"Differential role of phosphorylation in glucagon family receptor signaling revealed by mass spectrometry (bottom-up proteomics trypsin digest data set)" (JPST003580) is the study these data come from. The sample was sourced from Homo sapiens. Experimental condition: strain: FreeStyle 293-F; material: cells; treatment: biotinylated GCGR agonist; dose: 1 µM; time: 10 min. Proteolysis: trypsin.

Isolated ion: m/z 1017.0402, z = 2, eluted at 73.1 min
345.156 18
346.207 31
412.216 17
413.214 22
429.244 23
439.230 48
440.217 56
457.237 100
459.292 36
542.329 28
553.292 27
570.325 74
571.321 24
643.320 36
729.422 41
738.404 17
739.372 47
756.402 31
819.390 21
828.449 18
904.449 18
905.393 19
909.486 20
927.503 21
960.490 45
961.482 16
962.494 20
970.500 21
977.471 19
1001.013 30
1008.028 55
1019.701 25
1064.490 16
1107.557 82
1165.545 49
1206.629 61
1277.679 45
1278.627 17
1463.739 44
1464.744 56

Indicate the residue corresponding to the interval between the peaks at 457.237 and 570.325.
The observed gap, 113.088, agrees with the residue mass of leucine or isoleucine (L/I), 113.084.

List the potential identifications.
QTNIIWAVFC[Carbamidomethyl]AGNVIAQK
Certainty: 99%

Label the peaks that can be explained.
ion	m/z
y3	346.207
a4	429.244
b4-H2O	439.230
b4-NH3	440.217
b4	457.237
y4	459.292
a5	542.329
b5-NH3	553.292
b5	570.325
y7	729.422
b6-NH3	739.372
b6	756.402
b8-NH3	909.486
y9	960.490
prec-H2O²⁺	1008.028
y10	1107.557
y11	1206.629
y12	1277.679
y13	1463.739
y13 isotope	1464.744

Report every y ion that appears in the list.
y3, y4, y7, y9, y10, y11, y12 and y13.

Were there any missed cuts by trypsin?
None present.